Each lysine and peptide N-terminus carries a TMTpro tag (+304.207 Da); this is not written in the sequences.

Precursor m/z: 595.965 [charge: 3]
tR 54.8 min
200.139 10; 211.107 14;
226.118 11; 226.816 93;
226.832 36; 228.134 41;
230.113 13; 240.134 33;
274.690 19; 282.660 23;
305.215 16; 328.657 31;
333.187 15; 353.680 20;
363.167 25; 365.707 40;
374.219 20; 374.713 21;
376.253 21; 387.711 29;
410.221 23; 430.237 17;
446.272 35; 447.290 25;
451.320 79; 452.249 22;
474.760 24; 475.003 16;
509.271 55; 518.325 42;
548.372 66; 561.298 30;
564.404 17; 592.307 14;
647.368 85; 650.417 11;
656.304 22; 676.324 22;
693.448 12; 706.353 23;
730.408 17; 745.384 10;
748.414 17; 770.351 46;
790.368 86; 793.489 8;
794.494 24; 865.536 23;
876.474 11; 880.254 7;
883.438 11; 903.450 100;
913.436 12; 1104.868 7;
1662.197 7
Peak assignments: 333.187 (y3 +TGR), 446.272 (y4 +I), 561.298 (y5 +D), 676.324 (y6 +D), 790.368 (y7 +N), 903.450 (y8 +I), 452.249 (b1 +M[Oxidation]), 509.271 (b2 +G), 656.304 (b3 +M[Oxidation]), 770.351 (b4 +N), 883.438 (b5 +I), 592.307 (b3-CH4SO), 706.353 (b4-CH4SO), 305.215 (whole tag)
Top candidate: M[Oxidation]GM[Oxidation]NIINDDITGR 0.99
Mods: oxidation on M1 and oxidation on M3 | Formula: C66[13C]7H125N19[15N]2O26S2 | Calculated mass: 1784.8722 Da | Bond coverage: 10 of 12
Probable second peptide in the scan: AAAETQAATAASVAPAAAPK [z=4] - 447.290 (b2), 451.320 (y1), 518.325 (b3), 548.372 (y2), 647.368 (b4), 748.414 (b5), 876.474 (b6)

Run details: Protease: trypsin. Instrument for these spectra: Orbitrap Fusion Lumos.